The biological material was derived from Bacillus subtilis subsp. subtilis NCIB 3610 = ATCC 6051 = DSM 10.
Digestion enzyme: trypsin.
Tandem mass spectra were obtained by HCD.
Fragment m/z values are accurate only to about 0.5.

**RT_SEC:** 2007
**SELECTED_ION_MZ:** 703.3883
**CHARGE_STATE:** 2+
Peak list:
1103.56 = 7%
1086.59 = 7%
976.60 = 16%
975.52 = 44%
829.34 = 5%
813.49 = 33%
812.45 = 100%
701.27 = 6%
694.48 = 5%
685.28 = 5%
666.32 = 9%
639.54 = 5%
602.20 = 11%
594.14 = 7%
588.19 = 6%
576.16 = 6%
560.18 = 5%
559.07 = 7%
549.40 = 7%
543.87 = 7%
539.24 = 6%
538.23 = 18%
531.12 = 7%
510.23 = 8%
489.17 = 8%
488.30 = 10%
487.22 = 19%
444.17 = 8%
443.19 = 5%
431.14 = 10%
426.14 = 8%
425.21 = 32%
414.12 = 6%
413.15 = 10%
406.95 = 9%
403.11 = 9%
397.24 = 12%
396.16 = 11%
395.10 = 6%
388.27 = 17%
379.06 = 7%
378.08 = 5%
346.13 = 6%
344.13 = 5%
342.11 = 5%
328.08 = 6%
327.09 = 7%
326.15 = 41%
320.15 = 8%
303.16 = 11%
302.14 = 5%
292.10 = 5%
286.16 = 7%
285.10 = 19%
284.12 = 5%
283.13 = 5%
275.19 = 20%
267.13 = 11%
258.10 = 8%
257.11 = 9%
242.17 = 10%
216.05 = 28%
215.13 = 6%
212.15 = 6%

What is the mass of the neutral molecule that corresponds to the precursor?
By the relation M = (m/z − 1.00728) × 2, M is 1404.762 Da.

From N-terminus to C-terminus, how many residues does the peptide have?
13 residues long.

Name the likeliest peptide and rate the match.
AGSSQYPIDVLKK
Estimated confidence: 0.99

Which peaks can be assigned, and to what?
  275.19 y2
  388.27 y3
  487.22 y4
  602.20 y5
  812.45 y7
  406.95 y7++
  975.52 y8
  216.05 b3
  303.16 b4
  431.14 b5
  594.14 b6
  257.11 y2-H2O
  1086.59 y9-NH3
  285.10 b4-H2O
  413.15 b5-H2O
  576.16 b6-H2O
  403.11 a5
  694.48 parent-H2O++
  813.49 y7 isotope
  976.60 y8 isotope

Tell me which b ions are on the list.
b3, b4, b5 and b6.

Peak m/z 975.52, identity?
The ion y8 gives the peak at m/z 975.52; it corresponds to the last 8 residues (YPIDVLKK), charge 1+.

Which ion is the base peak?
That's y7 at m/z 812.45, in other words the last 7 residues (PIDVLKK), charge 1+.